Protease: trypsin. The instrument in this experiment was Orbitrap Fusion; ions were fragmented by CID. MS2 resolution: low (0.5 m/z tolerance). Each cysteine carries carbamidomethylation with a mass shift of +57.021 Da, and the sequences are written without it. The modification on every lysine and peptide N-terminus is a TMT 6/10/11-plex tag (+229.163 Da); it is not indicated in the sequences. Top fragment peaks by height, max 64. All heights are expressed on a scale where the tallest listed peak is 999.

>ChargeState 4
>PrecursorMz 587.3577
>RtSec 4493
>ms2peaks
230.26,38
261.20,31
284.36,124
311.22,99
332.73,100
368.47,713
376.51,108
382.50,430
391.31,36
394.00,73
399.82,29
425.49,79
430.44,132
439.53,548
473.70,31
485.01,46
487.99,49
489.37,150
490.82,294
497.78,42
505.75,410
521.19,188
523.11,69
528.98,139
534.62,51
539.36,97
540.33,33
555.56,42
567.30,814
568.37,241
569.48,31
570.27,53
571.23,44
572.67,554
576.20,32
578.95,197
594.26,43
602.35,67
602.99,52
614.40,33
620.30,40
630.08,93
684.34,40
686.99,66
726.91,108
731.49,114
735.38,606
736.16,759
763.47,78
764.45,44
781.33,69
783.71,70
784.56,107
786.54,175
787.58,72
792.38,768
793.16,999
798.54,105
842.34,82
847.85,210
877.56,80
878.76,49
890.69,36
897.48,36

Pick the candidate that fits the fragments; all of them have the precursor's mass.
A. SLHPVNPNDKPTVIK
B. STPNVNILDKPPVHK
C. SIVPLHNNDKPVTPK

SLHPVNPNDKPTVIK, listed as A. b and y ion matches: 27 for A, 3 for B and 6 for C.

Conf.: very high, 99%
Identified fragments: b(3)^2 (284.36), b(4)^2 (332.73), y(1) (376.51), b(5)^2 (382.50), b(2) (430.44), b(6)^2 (439.53), b(7)^2 (487.99), y(2) (489.37), y(9)^3 (490.82), b(10)^3 (521.19), y(10)^3 (528.98), a(3) (539.36), b(3) (567.30), b(3) M+1 (568.37), y(6)^2 (572.67), b(9)^2 (602.35), y(7)^2 (630.08), y(8)^2 (686.99), y(9)^2 (735.38), b(5) (763.47), b(5) M+1 (764.45), y(5) (786.54), y(5) M+1 (787.58), y(10)^2 (792.38), y(11)^2 (842.34), b(6) (877.56), y(12)^2 (890.69)